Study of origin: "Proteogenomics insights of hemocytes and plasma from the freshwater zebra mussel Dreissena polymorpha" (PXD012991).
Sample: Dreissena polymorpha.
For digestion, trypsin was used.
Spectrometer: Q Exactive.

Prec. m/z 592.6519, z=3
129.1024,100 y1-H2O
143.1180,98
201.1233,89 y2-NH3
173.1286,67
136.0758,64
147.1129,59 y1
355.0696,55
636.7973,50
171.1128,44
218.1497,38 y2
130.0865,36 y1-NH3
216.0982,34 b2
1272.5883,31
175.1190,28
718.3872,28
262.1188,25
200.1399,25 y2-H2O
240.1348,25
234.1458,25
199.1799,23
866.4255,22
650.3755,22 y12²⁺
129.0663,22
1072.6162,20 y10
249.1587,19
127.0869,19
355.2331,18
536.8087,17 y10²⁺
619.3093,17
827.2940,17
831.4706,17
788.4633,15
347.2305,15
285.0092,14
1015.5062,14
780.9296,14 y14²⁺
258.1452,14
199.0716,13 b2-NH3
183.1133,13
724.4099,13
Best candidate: TNNFNIESLRGQAIAK
Chance of being right: 90%
Mods: none; Elemental formula: C76H126N24O25; Precursor mass error: +0.7 ppm; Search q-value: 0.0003; Neutral mass: 1774.934 Da; Residues the ladder does not order: T1-N2, N3-F4, N5-I6, E7-I14